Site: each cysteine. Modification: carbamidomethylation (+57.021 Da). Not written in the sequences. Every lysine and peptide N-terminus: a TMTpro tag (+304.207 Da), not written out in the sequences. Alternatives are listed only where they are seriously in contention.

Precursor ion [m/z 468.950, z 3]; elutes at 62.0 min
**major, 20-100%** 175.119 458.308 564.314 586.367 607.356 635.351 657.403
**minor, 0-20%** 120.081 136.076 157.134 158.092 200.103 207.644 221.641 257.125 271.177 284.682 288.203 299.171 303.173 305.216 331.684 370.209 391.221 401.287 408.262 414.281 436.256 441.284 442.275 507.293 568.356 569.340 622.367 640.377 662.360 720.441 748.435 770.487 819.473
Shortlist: {"MAGAIAQGLIR": "99%"}
Calculated mass: 1403.8243 Da | Share of listed intensity explained: 82% | Backbone bonds with an ion: 10 of 10 | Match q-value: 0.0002 | Measured neutral mass: 1403.828 Da | Residues whose order the peaks leave open: none
Identified fragments: y1-NH3 = 158.092, y1 = 175.119, int AQ = 200.103, int AQG = 257.125, y2-NH3 = 271.177, y2 = 288.203, int QGL = 299.171, cleaved tag = 305.216, int IAQG = 370.209, y3 = 401.287, a1 = 408.262, b1 = 436.256, y4-NH3 = 441.284, y4 = 458.308, b2 = 507.293, b3 = 564.314, y5-NH3 = 569.340, y5 = 586.367, a4 = 607.356, b4 = 635.351, y6-NH3 = 640.377, y6 = 657.403, a5 = 720.441, b5 = 748.435, y7 = 770.487, b6 = 819.473

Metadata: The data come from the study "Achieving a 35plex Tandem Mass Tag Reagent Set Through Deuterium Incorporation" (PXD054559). The analysed material came from Homo sapiens. Sample details: material: cells. Digestion protease: trypsin. Fragmentation was done with HCD.